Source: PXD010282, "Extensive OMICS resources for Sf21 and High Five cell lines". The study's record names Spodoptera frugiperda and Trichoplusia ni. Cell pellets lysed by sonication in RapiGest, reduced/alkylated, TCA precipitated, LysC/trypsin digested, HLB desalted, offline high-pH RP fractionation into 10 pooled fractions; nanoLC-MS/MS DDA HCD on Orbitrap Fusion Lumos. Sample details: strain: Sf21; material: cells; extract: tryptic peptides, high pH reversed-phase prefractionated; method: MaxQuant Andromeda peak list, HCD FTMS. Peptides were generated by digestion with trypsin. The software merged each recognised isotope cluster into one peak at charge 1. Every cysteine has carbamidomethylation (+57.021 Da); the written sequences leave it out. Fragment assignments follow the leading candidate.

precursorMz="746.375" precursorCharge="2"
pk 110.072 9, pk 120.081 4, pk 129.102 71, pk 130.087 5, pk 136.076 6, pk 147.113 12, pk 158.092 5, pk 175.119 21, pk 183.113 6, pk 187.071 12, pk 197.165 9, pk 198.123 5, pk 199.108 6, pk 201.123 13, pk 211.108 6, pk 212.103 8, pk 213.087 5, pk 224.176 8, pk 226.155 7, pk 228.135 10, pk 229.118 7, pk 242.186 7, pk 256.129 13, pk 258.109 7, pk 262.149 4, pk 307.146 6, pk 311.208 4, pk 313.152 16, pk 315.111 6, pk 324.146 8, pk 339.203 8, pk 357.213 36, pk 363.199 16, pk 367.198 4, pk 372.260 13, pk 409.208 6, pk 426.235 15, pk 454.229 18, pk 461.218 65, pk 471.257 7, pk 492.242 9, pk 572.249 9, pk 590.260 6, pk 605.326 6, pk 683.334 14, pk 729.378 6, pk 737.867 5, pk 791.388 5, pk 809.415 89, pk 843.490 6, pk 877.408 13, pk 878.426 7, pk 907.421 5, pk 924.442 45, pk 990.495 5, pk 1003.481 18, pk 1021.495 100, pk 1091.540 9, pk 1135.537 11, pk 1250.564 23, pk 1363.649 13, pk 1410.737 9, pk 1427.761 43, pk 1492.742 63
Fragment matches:
  175.12 y1 +R
  262.15 y2 +S
  363.20 y3 +T
  492.24 y4 +E
  605.33 y5 +I
  809.42 y7 +GF
  924.44 y8 +N[Deamidated]
  1021.50 y9 +P
  1135.54 y10 +N
  1250.56 y11 +D
  1363.65 y12 +L
  242.19 b2 +KL
  357.21 b3 +D
  471.26 b4 +N
  683.33 b6 +PN[Deamidated]
  158.09 y1-17
  907.42 y8-17
  1003.48 y9-18
  224.18 b2-18
  339.20 b3-18
  454.23 b4-17
  737.87 p-17^2
  201.12 internal LD-28
  212.10 internal NP
  213.09 internal PN[Deamidated]
  229.12 internal LD
  120.08 imm. F
Likeliest peptide: KLDNPN[Deamidated]GFIETSR
Match probability: 0.99
PTMs: deamidation on N6
Elemental formula: C64H102N18O23
Calculated monoisotopic mass: 1490.7365 Da
Backbone bonds with an ion: 11 of 12
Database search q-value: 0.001
Measured neutral mass: 1490.735 Da